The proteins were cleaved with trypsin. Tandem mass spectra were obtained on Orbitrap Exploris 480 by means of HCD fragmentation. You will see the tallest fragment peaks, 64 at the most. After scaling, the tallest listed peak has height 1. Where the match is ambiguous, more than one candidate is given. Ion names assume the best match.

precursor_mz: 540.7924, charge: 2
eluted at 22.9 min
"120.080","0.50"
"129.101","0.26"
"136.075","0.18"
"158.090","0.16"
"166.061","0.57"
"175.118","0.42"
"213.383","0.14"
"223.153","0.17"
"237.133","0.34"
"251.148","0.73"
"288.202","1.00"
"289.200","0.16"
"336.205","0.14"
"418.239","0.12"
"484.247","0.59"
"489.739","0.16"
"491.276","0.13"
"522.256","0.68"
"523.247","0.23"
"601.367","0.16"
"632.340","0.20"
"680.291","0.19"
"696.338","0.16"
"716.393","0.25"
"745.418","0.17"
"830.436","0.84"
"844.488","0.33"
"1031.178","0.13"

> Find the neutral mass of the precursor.
1079.570 Da, where the mass equals 2 times (m/z − 1.00728).

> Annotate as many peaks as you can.
288.202 y2+, 830.436 y7+, 251.148 b2+, 484.247 y8++, 175.118 y1+, 716.393 y6+, 223.153 a2+, 601.367 y5+, 158.090 y1-NH3+

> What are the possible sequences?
{"LHNDVVDLR": 0.99}